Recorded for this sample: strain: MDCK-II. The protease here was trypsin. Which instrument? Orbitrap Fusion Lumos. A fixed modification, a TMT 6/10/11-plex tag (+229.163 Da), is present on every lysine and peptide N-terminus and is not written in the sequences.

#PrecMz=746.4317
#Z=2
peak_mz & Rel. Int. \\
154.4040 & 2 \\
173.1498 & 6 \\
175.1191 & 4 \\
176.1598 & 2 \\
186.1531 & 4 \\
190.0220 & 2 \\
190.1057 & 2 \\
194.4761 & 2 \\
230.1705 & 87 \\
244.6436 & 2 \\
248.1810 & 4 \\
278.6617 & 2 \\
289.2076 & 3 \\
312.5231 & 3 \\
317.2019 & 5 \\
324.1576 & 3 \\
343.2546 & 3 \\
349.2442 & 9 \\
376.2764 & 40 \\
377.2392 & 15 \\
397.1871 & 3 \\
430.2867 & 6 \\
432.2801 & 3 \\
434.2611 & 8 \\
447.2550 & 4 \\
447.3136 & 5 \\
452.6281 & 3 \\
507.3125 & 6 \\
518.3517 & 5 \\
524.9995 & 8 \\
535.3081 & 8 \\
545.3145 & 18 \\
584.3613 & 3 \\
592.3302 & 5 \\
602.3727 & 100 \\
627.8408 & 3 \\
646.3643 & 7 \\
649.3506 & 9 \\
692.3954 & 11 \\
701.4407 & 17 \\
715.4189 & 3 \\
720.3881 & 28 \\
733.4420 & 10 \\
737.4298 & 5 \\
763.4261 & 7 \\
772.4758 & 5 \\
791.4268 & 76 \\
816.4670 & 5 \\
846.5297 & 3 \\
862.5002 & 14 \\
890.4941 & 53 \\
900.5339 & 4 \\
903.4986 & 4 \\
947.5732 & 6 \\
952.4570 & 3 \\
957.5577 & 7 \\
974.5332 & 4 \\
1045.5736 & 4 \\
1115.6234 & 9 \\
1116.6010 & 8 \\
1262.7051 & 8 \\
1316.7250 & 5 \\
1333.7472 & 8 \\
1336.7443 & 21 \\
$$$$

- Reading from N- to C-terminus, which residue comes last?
  Residue: lysine (K).

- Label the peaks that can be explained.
  tag ion at 230.17, a1 at 349.24, y1 at 376.28, b1 at 377.24, b2 at 434.26, a3 at 507.31, b3 at 535.31, y3-H2O at 584.36, b4 at 592.33, y3 at 602.37, b5 at 649.35, a6 at 692.40, y4 at 701.44, b6 at 720.39, p-H2O++ at 737.43, a7 at 763.43, y5 at 772.48, b7 at 791.43, a8 at 862.50, b8 at 890.49, y7 at 900.53, y8 at 957.56, y10 at 1115.62

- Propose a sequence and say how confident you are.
  FGTGGAAVPEK
Chance of being right: 99%